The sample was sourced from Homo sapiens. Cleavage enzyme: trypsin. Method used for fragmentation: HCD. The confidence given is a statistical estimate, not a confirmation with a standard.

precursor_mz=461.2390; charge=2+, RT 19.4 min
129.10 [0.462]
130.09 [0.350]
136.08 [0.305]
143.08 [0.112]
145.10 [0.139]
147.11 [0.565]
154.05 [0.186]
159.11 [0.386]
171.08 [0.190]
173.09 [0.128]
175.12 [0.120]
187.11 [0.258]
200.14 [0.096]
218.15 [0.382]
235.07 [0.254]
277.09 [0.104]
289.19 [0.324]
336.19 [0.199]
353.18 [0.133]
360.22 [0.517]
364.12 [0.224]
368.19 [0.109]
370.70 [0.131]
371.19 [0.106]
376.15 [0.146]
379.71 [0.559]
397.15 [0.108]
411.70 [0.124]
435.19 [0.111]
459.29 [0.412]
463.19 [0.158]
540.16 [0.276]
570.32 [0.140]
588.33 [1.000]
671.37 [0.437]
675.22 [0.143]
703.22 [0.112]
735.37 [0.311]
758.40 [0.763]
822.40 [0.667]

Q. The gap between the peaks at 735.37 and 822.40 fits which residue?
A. Here the gap is 87.03, a match for serine (S) with its residue mass of 87.03.

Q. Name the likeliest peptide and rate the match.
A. VSM[Oxidation]EVAAAK
Estimated confidence: 99%

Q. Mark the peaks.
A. 129.10 = y1-H2O+, 130.09 = y1-NH3+, 143.08 = internal AA, 147.11 = y1+, 159.11 = a2+, 187.11 = b2+, 200.14 = y2-H2O+, 218.15 = y2+, 235.07 = internal SM[Oxidation], 277.09 = internal M[Oxidation]E, 289.19 = y3+, 336.19 = y7-CH4SO++, 360.22 = y4+, 364.12 = internal SM[Oxidation]E, 368.19 = y7++, 371.19 = internal EVAA, 376.15 = internal M[Oxidation]EV, 379.71 = y8-CH4SO++, 411.70 = y8++, 435.19 = a4+, 459.29 = y5+, 463.19 = b4+, 570.32 = y6-H2O+, 588.33 = y6+, 671.37 = y7-CH4SO+, 735.37 = y7+, 758.40 = y8-CH4SO+, 822.40 = y8+